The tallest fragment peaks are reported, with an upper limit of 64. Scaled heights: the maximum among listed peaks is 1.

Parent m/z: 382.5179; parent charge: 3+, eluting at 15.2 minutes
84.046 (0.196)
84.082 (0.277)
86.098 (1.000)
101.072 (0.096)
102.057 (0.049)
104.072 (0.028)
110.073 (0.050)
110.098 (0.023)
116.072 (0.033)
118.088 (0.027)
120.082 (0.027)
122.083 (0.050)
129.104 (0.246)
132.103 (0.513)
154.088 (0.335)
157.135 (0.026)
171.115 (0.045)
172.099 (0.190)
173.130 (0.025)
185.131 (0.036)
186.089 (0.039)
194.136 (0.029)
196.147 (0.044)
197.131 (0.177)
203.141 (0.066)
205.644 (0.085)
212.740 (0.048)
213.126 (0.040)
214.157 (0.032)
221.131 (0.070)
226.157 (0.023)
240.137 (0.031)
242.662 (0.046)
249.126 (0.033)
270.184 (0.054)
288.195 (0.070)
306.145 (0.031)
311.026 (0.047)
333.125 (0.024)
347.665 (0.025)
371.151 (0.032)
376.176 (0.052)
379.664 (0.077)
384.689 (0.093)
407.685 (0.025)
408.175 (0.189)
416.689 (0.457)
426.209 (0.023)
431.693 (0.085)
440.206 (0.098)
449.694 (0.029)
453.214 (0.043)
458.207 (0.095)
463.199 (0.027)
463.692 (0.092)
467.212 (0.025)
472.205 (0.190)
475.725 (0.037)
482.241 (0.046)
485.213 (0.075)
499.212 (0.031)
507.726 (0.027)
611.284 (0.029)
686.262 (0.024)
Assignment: KESHEM(ox)GQAL (near certain, 99%)
Mass error: +11.8 ppm
From protein: Sperm-associated antigen 5 (SPAG5, Q96R06)
Peaks accounted for:
mz,ion
132.103,y1
203.141,y2
482.241,b4
611.284,b5
306.145,b5²⁺
379.664,b6²⁺
408.175,b7²⁺
472.205,b8²⁺
507.726,b9²⁺
185.131,y2-H2O
240.137,b2-H2O
371.151,b6-NH3²⁺
463.199,b8-H2O²⁺
463.692,b8-NH3²⁺
499.212,b9-NH3²⁺
333.125,int M(ox)GQ
84.046,imm(E-H2O)
84.082,imm(K-NH3)
86.098,imm(L/I)
101.072,imm(Q)
102.057,imm(E)
110.073,imm(H)

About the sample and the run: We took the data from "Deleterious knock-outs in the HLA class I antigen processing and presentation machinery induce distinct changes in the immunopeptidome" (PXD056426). The sample analysed here came from Homo sapiens. The study examines how knocking out single genes of the HLA class I antigen processing and presentation machinery (B2M, TAP1, TAP2, TAPBP, IRF2, PDIA3, ERAP1, GANAB, SPPL3, CANX, CALR) in isogenic HAP1 cells changes the presented immunopeptidome compared with wild type cells. Three biological replicates per clone were immunoprecipitated for HLA-I peptides and measured by DDA and DIA, alongside shotgun proteomics. HLA-I complexes immunoprecipitated with cross-linked W6/32 antibody from 10^8 cells, C18 desalting, iRT spike-in; Easy-nLC 1200 with 450 mm C18 column, 120 min gradient, Q Exactive HF-X, DDA Top20 and DIA. Sample conditions: strain: HAP1; material: cultured cells; extract: HLA class I immunopeptides (W6/32 immunoprecipitation). The analysis was done without digesting the sample with a protease. Fragmentation by HCD.